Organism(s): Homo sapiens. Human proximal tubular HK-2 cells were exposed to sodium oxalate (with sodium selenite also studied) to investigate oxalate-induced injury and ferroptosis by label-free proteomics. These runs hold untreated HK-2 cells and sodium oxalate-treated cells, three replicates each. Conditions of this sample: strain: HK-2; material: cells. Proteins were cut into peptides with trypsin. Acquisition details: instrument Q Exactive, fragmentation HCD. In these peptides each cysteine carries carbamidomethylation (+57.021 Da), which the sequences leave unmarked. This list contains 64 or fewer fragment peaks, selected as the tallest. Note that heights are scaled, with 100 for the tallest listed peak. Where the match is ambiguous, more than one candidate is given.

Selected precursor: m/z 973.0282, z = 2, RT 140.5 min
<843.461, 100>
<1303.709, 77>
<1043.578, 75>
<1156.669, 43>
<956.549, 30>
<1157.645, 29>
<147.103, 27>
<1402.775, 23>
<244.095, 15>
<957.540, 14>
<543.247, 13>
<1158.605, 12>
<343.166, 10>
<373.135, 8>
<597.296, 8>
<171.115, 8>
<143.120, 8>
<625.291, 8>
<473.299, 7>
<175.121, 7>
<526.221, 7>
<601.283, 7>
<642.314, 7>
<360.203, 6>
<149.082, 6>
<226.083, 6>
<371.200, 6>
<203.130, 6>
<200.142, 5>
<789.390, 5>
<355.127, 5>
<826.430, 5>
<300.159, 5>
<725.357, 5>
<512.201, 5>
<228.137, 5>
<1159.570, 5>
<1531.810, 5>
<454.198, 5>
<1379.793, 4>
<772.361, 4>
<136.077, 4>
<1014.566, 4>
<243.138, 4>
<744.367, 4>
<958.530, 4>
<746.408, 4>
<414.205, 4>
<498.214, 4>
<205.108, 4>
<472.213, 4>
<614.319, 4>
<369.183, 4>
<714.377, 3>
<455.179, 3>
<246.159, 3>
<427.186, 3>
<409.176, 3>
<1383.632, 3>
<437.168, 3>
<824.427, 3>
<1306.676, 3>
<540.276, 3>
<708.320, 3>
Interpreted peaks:
  143.120 a2
  171.115 b2
  175.121 y1
  200.142 internal LN-CO
  226.083 internal EN-H2O
  228.137 internal LN
  243.138 internal IE
  244.095 internal EN
  246.159 y2
  300.159 b3
  343.166 internal NEV
  360.203 y3
  414.205 b4
  472.213 internal ENEV
  526.221 b5-NH3
  543.247 b5
  614.319 a6
  625.291 b6-NH3
  642.314 b6
  746.408 y6
  772.361 b7-NH3
  789.390 b7
  826.430 y7-NH3
  843.461 y7
  956.549 y8
  1043.578 y9
  1156.669 y10
Matches:
#1 GIENEVFLSLPCILNAR (very high)
PTMs: only the fixed ones | Theoretical neutral mass: 1944.0139 Da | Error: +14.4 ppm | Explained intensity: 55% | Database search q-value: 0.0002 | Species: Homo sapiens | Observed mass: 1944.042 Da | Peptide ends: one end was not made by the enzyme | Residues the ladder does not order: G1-I2, C12-L14